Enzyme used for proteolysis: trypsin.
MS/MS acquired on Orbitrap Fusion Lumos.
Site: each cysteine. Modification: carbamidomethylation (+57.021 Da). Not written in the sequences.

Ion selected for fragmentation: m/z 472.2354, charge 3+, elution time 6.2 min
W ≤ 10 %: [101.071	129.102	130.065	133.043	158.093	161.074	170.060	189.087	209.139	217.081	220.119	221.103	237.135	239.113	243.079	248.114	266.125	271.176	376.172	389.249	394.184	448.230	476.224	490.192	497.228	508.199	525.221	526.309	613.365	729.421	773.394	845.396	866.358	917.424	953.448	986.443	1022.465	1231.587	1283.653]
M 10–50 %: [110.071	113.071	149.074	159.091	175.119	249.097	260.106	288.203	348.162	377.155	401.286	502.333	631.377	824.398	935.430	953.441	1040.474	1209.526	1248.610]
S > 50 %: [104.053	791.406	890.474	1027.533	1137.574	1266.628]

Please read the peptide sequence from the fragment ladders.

A precursor at m/z 472.2354 with charge 3+ means a neutral mass of 1413.684 Da.

Series: y; read from: C-terminus; start: water plus a proton (19.018):
y1 175.119: +156.101 = R
y2 288.203: +113.084 = L/I
y3 401.286: +113.083 = L/I
y4 502.333: +101.047 = T
y5 631.377: +129.044 = E
y6 791.406: +160.029 = C(+57.02)
y7 890.474: +99.068 = V
y8 1027.533: +137.059 = H
y10 1283.653: +256.120 = a gap consistent with Q + Q
Gap between the last y ion and the whole peptide (MH+): 131.04 = M

b ladder from the N-terminus, baseline proton = 1.007:
b2 260.106: +259.099 = perhaps C(+57.02) + V, or M + Q (order unknown)
b4 525.221: +265.115 = perhaps H + Q (order unknown)

From b 260.106, y 1283.653 and the neutral mass: 128.06 = Q
From b 260.106, y 1027.533 and the neutral mass: 128.06 = Q

The matching sequence is MQQHVCETIIR, which has a calculated mass of 1413.686 Da. These steps cannot tell L from I.

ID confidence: near certain, 99%
Fragment assignments:
- 175.12: y1
- 288.20: y2
- 401.29: y3
- 502.33: y4
- 631.38: y5
- 791.41: y6
- 890.47: y7
- 1027.53: y8
- 1283.65: y10
- 260.11: b2
- 525.22: b4
- 158.09: y1-NH3
- 271.18: y2-NH3
- 613.37: y5-H2O
- 773.39: y6-H2O
- 1137.57: y9-H2O
- 1266.63: y10-NH3
- 243.08: b2-NH3
- 508.20: b4-NH3
- 497.23: a4
- 209.14: int. HV-CO
- 237.14: int. HV
- 266.13: int. QH
- 394.18: int. QQH
- 101.07: Q immonium
- 104.05: M immonium
- 110.07: H immonium
- 133.04: C(cam) immonium